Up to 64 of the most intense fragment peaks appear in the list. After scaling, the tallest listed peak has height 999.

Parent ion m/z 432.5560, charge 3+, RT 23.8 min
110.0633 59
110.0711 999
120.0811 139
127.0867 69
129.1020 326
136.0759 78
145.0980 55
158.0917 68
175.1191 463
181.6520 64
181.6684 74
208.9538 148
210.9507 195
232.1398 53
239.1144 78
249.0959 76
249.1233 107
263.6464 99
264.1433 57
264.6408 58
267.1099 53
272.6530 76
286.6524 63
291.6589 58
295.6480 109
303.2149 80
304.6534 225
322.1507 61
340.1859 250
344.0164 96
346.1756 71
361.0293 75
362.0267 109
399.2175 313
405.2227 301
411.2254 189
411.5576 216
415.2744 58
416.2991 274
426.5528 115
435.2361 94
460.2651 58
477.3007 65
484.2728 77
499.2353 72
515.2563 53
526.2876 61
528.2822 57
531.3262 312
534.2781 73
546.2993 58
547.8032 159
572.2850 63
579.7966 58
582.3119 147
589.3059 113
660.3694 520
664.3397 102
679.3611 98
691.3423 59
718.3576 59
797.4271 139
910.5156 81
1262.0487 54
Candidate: HTM[Oxidation]LHEDLKR
Estimated confidence: 99%
Modifications: oxidation on M3
Elemental formula: C54H90N18O17S
Precursor error: +0.7 ppm
Explained intensity: 50%
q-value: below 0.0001
Protein match: Citrate synthase 1 (gltA2, P9WPD5)
Location: 113-122
Order taken from the database: none
Ions assigned: Imm-H at 110.0711, y1-17 at 158.0917, y1 at 175.1191, b2 at 239.1144, int HE at 267.1099, y2 at 303.2149, b3-64 at 322.1507, y6^2+ at 399.2175, prec-64^3+ at 411.2254, prec-64^3+ isotope at 411.5576, y3 at 416.2991, prec-18^3+ at 426.5528, b4-64 at 435.2361, b4 at 499.2353, y4 at 531.3262, y9-64^2+ at 547.8032, y9^2+ at 579.7966, y5 at 660.3694, y6 at 797.4271, y7 at 910.5156

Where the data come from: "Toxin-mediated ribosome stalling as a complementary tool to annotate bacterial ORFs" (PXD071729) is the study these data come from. Sample origin: Mycobacterium tuberculosis H37Rv. Proteolytic enzyme: trypsin. These spectra were measured on Orbitrap Eclipse.